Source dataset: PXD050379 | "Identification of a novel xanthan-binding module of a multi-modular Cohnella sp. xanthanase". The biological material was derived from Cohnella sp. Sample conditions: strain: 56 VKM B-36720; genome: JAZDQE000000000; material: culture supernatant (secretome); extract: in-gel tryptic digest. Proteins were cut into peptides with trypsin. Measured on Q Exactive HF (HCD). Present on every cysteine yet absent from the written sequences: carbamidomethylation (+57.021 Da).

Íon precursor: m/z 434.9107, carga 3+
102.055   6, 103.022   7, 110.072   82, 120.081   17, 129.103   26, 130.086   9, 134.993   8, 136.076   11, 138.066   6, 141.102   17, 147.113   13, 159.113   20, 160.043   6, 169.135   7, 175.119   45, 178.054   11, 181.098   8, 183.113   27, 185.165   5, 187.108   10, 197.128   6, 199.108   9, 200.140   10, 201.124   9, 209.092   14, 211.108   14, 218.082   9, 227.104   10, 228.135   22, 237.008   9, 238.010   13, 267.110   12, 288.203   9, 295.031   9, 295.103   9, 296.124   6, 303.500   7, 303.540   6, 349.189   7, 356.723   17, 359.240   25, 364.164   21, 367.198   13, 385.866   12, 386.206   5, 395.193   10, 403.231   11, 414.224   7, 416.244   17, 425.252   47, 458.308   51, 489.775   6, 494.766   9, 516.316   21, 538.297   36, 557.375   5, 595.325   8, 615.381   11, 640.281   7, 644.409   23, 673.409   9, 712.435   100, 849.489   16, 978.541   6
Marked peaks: 175.119 -> y1 +R, 403.231 -> y3 +ID, 516.316 -> y4 +L, 615.381 -> y5 +V, 712.435 -> y6 +P, 356.723 -> y6++, 849.489 -> y7 +H, 425.252 -> y7++, 978.541 -> y8 +E, 489.775 -> y8++, 538.297 -> y9++ +P, 595.325 -> y10++ +N, 228.135 -> b2 +IN, 386.206 -> y3-NH3, 416.244 -> y7-H2O++, 211.108 -> b2-NH3, 200.140 -> a2, 169.135 -> internal-PV-CO, 197.128 -> internal-PV, 199.108 -> internal-PE-CO, 209.092 -> internal-PE-H2O, 227.104 -> internal-PE, 267.110 -> internal-EH, 364.164 -> internal-PEH, 102.055 -> Imm-E, 110.072 -> Imm-H
Call: INPEHPVLIDR, 99%
Modified residues: none; Chemical formula: C58H95N17O17; Calculated mass: 1301.7092 Da; Precursor error: +0.8 ppm; Bond coverage: 9 of 10; Order taken from the database: I9-D10